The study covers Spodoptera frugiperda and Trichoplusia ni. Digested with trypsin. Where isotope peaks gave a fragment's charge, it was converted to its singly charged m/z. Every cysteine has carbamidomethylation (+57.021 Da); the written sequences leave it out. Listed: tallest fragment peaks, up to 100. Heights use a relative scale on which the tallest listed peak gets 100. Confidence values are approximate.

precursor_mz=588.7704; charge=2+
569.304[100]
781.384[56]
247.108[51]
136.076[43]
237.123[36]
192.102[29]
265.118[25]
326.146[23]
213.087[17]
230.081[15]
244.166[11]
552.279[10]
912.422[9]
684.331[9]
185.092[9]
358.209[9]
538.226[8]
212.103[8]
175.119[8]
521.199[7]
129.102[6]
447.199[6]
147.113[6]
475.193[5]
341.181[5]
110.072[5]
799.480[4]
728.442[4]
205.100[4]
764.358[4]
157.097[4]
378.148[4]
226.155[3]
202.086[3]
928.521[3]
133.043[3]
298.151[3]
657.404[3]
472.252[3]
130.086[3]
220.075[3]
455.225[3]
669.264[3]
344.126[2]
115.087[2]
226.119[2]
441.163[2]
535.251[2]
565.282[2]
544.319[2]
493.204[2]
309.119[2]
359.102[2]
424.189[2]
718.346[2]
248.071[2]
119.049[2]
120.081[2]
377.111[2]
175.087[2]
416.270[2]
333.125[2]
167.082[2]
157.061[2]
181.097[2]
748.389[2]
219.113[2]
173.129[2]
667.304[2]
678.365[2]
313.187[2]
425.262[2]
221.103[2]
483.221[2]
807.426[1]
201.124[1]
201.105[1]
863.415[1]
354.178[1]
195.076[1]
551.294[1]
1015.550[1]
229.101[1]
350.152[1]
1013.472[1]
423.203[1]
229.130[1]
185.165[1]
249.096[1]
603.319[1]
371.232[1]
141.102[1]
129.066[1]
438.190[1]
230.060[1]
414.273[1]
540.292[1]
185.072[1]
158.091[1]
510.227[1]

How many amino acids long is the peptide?
10 amino acid residues.

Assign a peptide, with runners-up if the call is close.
{"YTMPDPNNPK": "99%"}

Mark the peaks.
ion	m/z
y5	569.304
y7	781.384
b2-H2O	247.108
imm. Y	136.076
a2	237.123
b2	265.118
internal PNN	326.146
internal PD	213.087
y2	244.166
y5-NH3	552.279
y8	912.422
y6	684.331
internal PD-CO	185.092
y3	358.209
internal PDPNN	538.226
internal PN	212.103
y1-H2O	129.102
y1	147.113
y3-NH3	341.181
y7-NH3	764.358
b3-H2O	378.148
y2-H2O	226.155
y4	472.252
y1-NH3	130.086
y4-NH3	455.225
internal MPD	344.126
y6-NH3	667.304
internal MP-CO	201.105
internal MP	229.101
y9	1013.472